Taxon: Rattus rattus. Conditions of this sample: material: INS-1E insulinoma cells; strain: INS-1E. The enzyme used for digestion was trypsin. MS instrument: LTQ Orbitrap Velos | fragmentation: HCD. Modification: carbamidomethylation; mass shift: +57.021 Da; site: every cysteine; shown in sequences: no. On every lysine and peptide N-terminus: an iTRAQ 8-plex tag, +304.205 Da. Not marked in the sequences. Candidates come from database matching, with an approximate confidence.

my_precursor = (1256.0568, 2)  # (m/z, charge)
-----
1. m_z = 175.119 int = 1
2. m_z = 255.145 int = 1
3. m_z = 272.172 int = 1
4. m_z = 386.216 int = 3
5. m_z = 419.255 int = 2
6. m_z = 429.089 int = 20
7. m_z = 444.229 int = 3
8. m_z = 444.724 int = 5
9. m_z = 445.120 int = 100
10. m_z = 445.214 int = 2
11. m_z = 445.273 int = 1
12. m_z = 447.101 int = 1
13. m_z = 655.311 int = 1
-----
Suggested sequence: NQEDSEVAPSCVGDM(+15.99)ADNPR 0.60
Peak assignments:
175.119,y1
255.145,y2-NH3
272.172,y2
386.216,y3
419.255,b1
655.311,y6-CH4SO